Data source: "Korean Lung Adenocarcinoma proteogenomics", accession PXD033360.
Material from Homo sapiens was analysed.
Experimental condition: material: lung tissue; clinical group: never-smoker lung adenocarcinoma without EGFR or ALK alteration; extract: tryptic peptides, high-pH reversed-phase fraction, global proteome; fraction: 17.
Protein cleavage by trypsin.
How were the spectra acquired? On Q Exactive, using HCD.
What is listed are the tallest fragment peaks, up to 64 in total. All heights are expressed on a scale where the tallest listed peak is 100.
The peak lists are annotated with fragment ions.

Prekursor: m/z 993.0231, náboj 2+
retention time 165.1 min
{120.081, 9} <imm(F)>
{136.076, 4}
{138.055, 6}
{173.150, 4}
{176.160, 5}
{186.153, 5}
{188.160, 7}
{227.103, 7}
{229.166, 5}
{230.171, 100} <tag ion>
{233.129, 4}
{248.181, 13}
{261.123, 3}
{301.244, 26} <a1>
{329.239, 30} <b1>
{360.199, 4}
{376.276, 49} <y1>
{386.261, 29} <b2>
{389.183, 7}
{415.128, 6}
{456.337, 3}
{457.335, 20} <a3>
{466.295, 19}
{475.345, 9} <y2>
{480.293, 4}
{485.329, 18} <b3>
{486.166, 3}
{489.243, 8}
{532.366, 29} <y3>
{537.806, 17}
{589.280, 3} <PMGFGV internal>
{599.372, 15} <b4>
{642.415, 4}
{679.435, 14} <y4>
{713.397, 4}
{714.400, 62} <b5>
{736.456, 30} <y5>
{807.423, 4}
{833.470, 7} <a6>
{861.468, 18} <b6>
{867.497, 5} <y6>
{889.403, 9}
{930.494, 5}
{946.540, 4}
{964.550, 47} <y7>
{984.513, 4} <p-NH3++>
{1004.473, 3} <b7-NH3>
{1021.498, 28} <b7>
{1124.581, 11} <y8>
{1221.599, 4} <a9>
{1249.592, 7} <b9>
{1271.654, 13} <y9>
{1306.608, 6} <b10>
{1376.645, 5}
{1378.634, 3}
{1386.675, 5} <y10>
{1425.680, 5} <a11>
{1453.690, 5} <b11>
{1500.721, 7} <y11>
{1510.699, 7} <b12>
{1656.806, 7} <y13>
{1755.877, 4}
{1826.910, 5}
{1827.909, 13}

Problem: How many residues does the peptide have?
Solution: Peptide length = 14 residues.

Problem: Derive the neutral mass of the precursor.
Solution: Evaluating 2 × (m/z − 1.00728) gives 1984.032 Da.

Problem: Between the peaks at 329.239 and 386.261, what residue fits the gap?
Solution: The spacing comes out at 57.022. That corresponds to glycine (G), residue mass 57.021.

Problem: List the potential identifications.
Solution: [+229.1629]-VGVNDFC[+57.0215]PMGFGVK[+229.1629]
Certainty: high, 99%
Could also be: none in contention

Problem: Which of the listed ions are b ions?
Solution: b1, b2, b3, b4, b5, b6, b7, b9, b10, b11 and b12.

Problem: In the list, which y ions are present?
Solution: y1, y2, y3, y4, y5, y6, y7, y8, y9, y10, y11 and y13.

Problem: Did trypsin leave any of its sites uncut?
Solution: Missed sites: 0.